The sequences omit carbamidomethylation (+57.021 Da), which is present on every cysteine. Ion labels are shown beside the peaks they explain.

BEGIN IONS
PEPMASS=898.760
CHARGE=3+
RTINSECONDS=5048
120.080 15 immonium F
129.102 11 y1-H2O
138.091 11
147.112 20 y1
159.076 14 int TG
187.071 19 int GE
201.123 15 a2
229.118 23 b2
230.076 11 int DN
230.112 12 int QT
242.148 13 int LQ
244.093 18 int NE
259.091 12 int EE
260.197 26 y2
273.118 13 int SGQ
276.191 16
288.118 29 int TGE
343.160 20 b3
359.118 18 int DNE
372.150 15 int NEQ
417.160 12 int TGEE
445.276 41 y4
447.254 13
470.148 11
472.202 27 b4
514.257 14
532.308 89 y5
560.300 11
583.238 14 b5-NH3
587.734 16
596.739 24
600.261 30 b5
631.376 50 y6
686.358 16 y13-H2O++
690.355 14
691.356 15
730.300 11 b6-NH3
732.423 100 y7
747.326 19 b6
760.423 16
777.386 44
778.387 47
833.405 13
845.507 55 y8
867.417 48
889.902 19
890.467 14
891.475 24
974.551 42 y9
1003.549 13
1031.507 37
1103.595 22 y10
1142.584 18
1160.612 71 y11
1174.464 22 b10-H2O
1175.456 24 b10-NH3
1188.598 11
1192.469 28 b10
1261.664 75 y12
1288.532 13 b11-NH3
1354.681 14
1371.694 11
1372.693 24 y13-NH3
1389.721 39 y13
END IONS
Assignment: IDNEQFS[Formyl]DNTLQTGEELTVSGQLK
Probability correct: 55%
Alternative assignments: IDNEQFSDNT[Formyl]LQTGEELTVSGQLK 30%
Same sequence; the site is what is uncertain.
Protein: Ammonia monooxygenase subunit B (amoB, A0A060HVN7); Measured neutral mass: 2693.258 Da

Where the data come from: Derived from Nitrososphaera viennensis EN76. Membranes from ultracentrifugation, DDM extraction, BN-PAGE; AMO band cut and cross-linked in-gel with DSSO, trypsin digestion; nano-LC (UltiMate 3000 RSLC) on Q Exactive HF-X, with or without FAIMS at CV -40/-55/-70 V. Sample details: strain: EN76; material: membrane protein complex (ammonia monooxygenase band); treatment: DSSO cross-linking; medium: freshwater medium with ammonium chloride and pyruvate, continuous culture; extract: DDM membrane extract, BN-PAGE band 7. Protein cleavage by trypsin. Fragmentation was done with HCD.